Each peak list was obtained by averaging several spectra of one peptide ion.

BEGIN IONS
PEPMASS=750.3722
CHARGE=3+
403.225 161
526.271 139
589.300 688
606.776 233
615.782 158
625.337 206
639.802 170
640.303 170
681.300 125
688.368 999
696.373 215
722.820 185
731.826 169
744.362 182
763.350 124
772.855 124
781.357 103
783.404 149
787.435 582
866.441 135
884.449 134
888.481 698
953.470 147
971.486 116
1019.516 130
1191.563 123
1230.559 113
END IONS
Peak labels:
y3 403.23
y4 589.30
y5 688.37
y6 787.44
y7 888.48
y8 1019.52
y10 1191.56
y11 2+ 639.80
b4 526.27
b5 625.34
b6 696.37
b7 783.40
b8 884.45
b9 971.49
b12 1230.56
b12 2+ 615.78
b13 2+ 681.30
b14 2+ 731.83
b15 2+ 781.36
b8-H2O 866.44
b9-H2O 953.47
b12-H2O 2+ 606.78
b14-H2O 2+ 722.82
parent-H2O 3+ 744.36
y11 2+ 13C 640.30
Proposed peptide: FQHIVASTSSN[Deamidated]GMTVVWDLR, 99%
Formula: C99H153N27O31S
Calculated mass: 2248.0947 Da
Bonds covered: 13 of 19
Order taken from the database: F1-I4, N11-G12, D18-R20

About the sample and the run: Sample source (organism): Zea mays. The method of fragmentation was CID.